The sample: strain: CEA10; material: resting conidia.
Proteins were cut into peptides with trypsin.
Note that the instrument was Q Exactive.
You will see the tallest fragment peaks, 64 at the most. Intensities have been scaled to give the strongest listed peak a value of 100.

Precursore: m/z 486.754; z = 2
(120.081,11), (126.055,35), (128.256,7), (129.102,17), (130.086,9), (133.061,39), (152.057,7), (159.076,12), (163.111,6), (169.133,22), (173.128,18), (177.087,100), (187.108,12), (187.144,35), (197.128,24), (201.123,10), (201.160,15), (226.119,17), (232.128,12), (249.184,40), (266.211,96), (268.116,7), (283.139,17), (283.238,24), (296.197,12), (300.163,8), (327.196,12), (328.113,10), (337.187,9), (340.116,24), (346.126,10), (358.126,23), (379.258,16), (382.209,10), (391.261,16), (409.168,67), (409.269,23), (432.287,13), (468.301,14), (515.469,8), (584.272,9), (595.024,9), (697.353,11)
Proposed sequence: GPQVDSLVSA (0.99)
Mods: none | Theoretical neutral mass: 971.4924 Da | Matched intensity: 18% | Cleavages seen: 5 of 9 | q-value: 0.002 | From protein: FAD-linked oxidoreductase fmqD (fmqD, Q4WLW6) | Observed mass: 971.493 Da | Residues whose order the peaks leave open: G1-Q3, D5-S6, S9-A10
Identified fragments: 159.076: y2-H2O, 177.087: y2, 283.139: b3, 382.209: b4, 584.272: b6, 697.353: b7